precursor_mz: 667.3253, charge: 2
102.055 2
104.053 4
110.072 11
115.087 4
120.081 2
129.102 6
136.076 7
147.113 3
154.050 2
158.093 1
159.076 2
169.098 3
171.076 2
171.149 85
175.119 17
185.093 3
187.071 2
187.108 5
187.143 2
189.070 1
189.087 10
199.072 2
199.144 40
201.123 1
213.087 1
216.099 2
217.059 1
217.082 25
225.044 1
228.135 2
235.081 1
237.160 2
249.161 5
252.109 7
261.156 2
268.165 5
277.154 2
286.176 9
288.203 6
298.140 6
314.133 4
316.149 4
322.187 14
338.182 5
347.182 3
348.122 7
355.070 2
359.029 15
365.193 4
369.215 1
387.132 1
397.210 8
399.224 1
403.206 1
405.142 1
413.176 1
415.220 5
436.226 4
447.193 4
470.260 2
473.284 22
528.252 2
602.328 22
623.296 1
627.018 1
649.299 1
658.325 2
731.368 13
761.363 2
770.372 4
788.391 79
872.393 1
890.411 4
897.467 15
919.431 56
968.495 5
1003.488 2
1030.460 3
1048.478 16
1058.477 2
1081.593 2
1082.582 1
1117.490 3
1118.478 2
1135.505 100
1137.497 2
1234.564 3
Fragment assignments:
y1 +R 175.12
y2 +I 288.20
y4 +GQ 473.28
y5 +E 602.33
y6 +E 731.37
y7 +G 788.39
y8 +M 919.43
y9 +E 1048.48
y10 +S 1135.51
b2 +VV 199.14
b3 +S 286.18
b4 +E 415.22
y1-NH3 158.09
y9-H2O 1030.46
y10-H2O 1117.49
y10-NH3 1118.48
b3-H2O 268.17
b4-H2O 397.21
b5-H2O 528.25
a2 171.15
prec-H2O++ 658.33
internal-GE-CO 159.08
internal-VS-H2O 169.10
internal-GE 187.07
internal-VS 187.11
internal-MG 189.07
internal-SE-CO 189.09
internal-SE-H2O 199.07
internal-SE 217.08
internal-VSE-H2O 298.14
internal-VSE 316.15
internal-SEM 348.12
internal-SEMG 405.14
internal-VSEM 447.19
imm E 102.06
imm M 104.05
Candidates, best first:
1. VVSEMGEEGQIR (secure, 99%)
Modifications: none; Theoretical neutral mass: 1332.6344 Da; Precursor error: +1.3 ppm; Explained intensity: 77%; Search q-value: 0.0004; Protein match: thioredoxin-dependent peroxiredoxin (SMACR_05546, A0A8S8ZXN1); Residues: 231-242

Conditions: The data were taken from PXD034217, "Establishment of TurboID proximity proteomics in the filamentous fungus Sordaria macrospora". Species sampled: Sordaria macrospora. Peptides were produced with trypsin as the protease. Acquired on Q Exactive HF. Fragment peaks have been charge-reduced to 1+ wherever their charge could be determined.